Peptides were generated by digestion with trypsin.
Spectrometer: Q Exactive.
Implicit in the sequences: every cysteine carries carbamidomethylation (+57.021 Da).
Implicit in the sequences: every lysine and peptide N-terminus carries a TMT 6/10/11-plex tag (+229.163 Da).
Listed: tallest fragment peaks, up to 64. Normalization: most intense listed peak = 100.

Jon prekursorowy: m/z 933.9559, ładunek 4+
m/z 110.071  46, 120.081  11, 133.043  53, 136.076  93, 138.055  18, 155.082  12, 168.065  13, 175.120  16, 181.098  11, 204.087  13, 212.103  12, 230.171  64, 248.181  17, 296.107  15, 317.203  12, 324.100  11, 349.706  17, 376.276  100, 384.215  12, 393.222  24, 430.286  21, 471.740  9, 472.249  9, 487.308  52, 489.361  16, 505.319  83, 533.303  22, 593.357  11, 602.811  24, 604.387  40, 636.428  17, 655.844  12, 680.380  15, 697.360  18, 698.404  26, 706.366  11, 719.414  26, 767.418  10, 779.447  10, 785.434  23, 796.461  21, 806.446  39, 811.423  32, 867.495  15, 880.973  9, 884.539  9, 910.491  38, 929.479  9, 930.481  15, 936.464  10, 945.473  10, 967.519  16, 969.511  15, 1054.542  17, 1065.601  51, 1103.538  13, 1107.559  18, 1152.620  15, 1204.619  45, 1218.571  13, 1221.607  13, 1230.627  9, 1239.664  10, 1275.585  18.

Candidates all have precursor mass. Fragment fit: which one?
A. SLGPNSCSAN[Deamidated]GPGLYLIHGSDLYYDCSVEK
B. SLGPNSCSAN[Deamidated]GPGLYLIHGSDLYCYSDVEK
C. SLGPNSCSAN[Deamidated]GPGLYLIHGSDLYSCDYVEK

Answer: B
How many b and y ions match? 12 for A, 15 for B and 12 for C.

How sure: very high, 98%
Labelled peaks:
- imm(H), 110.071
- imm(C(cam)), 133.043
- imm(Y), 136.076
- int(GP), 155.082
- int(PN), 212.103
- intact tag, 230.171
- int(YC-CO), 296.107
- b1, 317.203
- int(YC), 324.100
- y1, 376.276
- b2, 430.286
- b3, 487.308
- y2, 505.319
- y3, 604.387
- b5, 698.404
- y4, 719.414
- b6-H2O, 767.418
- b6, 785.434
- y5, 806.446
- b7, 945.473
- y6, 969.511
- b9, 1103.538
- b10, 1218.571
- b11, 1275.585